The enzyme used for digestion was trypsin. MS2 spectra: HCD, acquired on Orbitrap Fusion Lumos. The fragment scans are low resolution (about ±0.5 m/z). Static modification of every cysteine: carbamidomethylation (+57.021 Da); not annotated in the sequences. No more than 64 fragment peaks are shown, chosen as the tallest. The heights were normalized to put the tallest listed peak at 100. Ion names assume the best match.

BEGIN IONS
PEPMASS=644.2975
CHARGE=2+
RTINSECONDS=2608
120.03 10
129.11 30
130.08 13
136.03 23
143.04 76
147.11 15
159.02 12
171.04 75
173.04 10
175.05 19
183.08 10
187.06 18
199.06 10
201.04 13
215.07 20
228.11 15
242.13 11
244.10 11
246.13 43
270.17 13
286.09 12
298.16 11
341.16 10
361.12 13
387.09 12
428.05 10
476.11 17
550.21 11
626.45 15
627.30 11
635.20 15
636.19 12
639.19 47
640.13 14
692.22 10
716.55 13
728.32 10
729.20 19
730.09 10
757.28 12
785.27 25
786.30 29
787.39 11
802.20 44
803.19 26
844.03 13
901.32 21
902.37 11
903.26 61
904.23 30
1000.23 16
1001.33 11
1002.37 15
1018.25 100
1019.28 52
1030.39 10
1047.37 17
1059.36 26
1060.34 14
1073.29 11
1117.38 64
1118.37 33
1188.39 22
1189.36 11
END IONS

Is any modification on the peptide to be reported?
The answer is no.

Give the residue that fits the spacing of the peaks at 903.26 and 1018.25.
Measured gap 114.99 versus residue mass 115.03: a match to aspartate (D).

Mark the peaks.
136.03  imm(Y)
143.04  a2
171.04  b2
175.05  y1
228.11  y2-H2O
242.13  a3
246.13  y2
270.17  b3
361.12  y3
476.11  y4
635.20  prec-H2O^2
639.19  y5
640.13  y5 iso1
785.27  y6-NH3
802.20  y6
803.19  y6 iso1
903.26  y7
904.23  y7 iso1
1018.25  y8
1019.28  y8 iso1
1117.38  y9
1118.37  y9 iso1
1188.39  y10
1189.36  y10 iso1

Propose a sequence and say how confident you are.
1. VAVDTYYDDAR [0.99]

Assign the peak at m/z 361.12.
That peak, m/z 361.12, is y3: the last 3 residues (DAR), charge 1+.

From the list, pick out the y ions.
y1, y2, y3, y4, y5, y6, y7, y8, y9 and y10.

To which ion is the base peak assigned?
m/z 1018.25 = y8; the last 8 residues (DTYYDDAR), charge 1+.